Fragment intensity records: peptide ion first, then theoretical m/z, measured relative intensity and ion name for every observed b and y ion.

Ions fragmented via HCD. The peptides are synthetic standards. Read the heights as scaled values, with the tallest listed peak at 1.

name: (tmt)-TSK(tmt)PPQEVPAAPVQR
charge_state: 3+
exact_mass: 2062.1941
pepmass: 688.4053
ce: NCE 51
ions:
  175.119: 1.000  # y1
  250.153: 0.070  # y4++
  303.178: 0.160  # y2
  331.218: 0.490  # b1
  388.258: 0.530  # b3++
  402.246: 0.070  # y3
  418.250: 0.440  # b2
  419.251: 0.060  # y8++
  436.784: 0.130  # b4++
  499.299: 0.440  # y4
  549.340: 0.350  # b6++
  570.336: 0.210  # y5
  613.861: 0.650  # b7++
  641.373: 0.210  # y6
  663.395: 0.100  # b8++
  738.426: 0.740  # y7
  775.508: 0.170  # b3
  837.494: 0.200  # y8
  966.537: 0.090  # y9
  1094.595: 0.030  # y10
  1191.648: 0.100  # y11
  1288.701: 0.090  # y12

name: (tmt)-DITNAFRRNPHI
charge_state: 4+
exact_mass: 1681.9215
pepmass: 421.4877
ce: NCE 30
ions:
  132.102: 0.160  # y1
  269.161: 0.030  # y2
  337.526: 0.010  # y8+++
  345.197: 0.350  # b1
  366.214: 0.030  # y3
  375.541: 0.030  # y9+++
  401.898: 0.030  # b8+++
  409.223: 0.050  # y10+++
  439.912: 0.060  # b9+++
  446.918: 0.020  # y11+++
  458.281: 0.410  # b2
  470.267: 0.060  # y7++
  472.263: 0.120  # b10+++
  505.786: 0.230  # y8++
  517.950: 1.000  # b11+++
  524.293: 0.130  # b7++
  559.329: 0.060  # b3
  562.807: 0.490  # y9++
  613.331: 0.130  # y10++
  669.873: 0.010  # y11++
  673.372: 0.020  # b4
  707.891: 0.030  # b10++

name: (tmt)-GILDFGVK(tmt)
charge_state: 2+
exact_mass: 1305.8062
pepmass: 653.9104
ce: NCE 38
ions:
  287.192: 0.290  # b1
  376.276: 0.500  # y1
  400.276: 0.470  # b2
  475.344: 0.110  # y2
  513.360: 0.210  # b3
  532.366: 0.290  # y3
  628.387: 1.000  # b4
  679.434: 0.750  # y4
  775.455: 0.130  # b5
  794.461: 0.250  # y5
  832.477: 0.190  # b6
  907.545: 0.230  # y6
  931.545: 0.150  # b7
  1020.629: 0.050  # y7

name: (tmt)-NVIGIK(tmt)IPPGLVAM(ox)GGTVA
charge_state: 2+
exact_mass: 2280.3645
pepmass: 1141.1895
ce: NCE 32
ions:
  189.123: 0.010  # y2
  344.213: 0.090  # b1
  404.214: 0.020  # y5
  443.282: 0.180  # b2
  551.249: 0.040  # y6
  556.366: 0.220  # b3
  613.387: 0.090  # b4
  622.286: 0.050  # y7
  721.355: 0.010  # y8
  724.474: 0.070  # b10++
  726.471: 0.130  # b5
  781.016: 0.290  # b11++
  830.550: 0.410  # b12++
  866.068: 0.400  # b13++
  891.460: 0.010  # y10
  939.586: 0.220  # b14++
  968.097: 0.110  # b15++
  988.513: 0.040  # y11
  996.608: 0.160  # b16++
  1047.131: 0.300  # b17++
  1083.729: 0.490  # b6
  1085.566: 0.530  # y12
  1096.666: 0.170  # b18++
  1196.813: 1.000  # b7
  1198.650: 0.020  # y13
  1293.866: 0.020  # b8
  1555.908: 0.010  # y14
  1561.024: 0.030  # b11
  1660.093: 0.040  # b12
  1726.013: 0.010  # y16
  1731.130: 0.020  # b13

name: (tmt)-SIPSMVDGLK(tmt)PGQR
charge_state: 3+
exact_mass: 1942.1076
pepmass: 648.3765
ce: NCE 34
ions:
  175.119: 0.100  # y1
  317.202: 0.120  # b1
  407.758: 0.020  # y5++
  430.286: 0.220  # b2
  457.252: 0.150  # y4
  464.301: 0.010  # y6++
  492.811: 1.000  # y7++
  550.325: 0.020  # y8++
  599.859: 0.020  # y9++
  614.371: 0.050  # b4
  665.379: 0.010  # y10++
  708.895: 0.010  # y11++
  743.939: 0.210  # b10++
  745.412: 0.060  # b5
  757.422: 0.230  # y12++
  813.964: 0.030  # y13++
  844.480: 0.010  # b6
  885.005: 0.060  # b13++
  959.507: 0.200  # b7
  984.615: 0.030  # y7
  1016.528: 0.010  # b8
  1099.642: 0.020  # y8